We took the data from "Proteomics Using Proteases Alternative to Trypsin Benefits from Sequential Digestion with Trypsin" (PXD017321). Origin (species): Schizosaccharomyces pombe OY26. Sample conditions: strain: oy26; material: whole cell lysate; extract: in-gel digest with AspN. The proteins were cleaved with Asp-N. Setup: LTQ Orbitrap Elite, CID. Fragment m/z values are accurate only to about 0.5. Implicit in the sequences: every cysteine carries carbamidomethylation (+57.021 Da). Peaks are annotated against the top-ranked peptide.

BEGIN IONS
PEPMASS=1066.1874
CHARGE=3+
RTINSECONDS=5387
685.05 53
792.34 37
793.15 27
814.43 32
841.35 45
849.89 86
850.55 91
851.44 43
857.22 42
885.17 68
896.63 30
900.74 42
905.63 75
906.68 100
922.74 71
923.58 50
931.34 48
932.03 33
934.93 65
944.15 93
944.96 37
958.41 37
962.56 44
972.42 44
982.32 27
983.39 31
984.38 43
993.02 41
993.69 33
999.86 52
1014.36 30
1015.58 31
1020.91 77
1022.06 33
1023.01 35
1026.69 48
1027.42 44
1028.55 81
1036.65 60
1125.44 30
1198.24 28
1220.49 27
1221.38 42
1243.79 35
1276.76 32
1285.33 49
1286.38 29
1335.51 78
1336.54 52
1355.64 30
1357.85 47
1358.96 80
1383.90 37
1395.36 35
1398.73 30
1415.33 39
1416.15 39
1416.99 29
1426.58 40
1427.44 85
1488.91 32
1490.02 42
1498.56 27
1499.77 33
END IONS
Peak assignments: y10+ = 1125.44; y12+ = 1335.51; y13+ = 1498.56; y27++ = 1426.58; b13++ = 685.05; b16++ = 792.34; b17++ = 849.89; b18++ = 931.34; b20++ = 1036.65; b26++ = 1358.96; b27++ = 1415.33; b28++ = 1488.91; b24++ or y11-H2O+ = 1220.49; y24++ or b25++ = 1285.33; y12+ 13C = 1336.54
Best candidate: DTKGPEIRTGLTVGGTDYPISSGHEM[Oxidation]IFTT - 0.90
Mods: oxidation on M26 | Elemental formula: C138H218N36O49S | Calculated monoisotopic mass: 3195.5394 Da | Precursor error: +0.3 ppm | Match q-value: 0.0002 | Taxon: Schizosaccharomyces pombe | Observed mass: 3195.540 Da | Residues whose order the peaks leave open: D1-K3, G4-V13, G14-T16, P19-I20, S21-M26